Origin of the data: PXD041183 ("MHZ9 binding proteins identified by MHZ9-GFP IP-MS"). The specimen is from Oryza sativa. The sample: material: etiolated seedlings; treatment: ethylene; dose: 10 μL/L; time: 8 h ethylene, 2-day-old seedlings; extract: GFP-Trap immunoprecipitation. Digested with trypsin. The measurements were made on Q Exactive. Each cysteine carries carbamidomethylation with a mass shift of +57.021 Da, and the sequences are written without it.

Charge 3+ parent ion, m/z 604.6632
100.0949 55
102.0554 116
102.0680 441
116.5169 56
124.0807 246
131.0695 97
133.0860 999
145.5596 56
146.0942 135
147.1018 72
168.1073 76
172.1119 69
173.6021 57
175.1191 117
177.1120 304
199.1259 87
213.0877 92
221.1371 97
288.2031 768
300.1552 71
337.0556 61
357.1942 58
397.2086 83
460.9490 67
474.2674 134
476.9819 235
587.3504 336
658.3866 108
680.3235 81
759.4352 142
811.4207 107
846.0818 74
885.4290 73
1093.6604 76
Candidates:
  IPAEVATEIETAIADLR: very likely, 90%
Modified residues: none
Molecular formula: C79H134N20O28
Monoisotopic mass: 1810.9676 Da
Mass error: +0.1 ppm
Share of listed intensity explained: 35%
Bond coverage: 7 of 16
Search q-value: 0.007
Species: Oryza sativa
Neutral mass: 1810.968 Da
Stretches of unproven order: I1-E8, I9-E10, A14-D15
Explained peaks: 102.0554 is imm(E); 175.1191 is y1; 288.2031 is y2; 300.1552 is int. AEV; 397.2086 is int. PAEV; 474.2674 is y4; 587.3504 is y5; 658.3866 is y6; 759.4352 is y7; 811.4207 is b8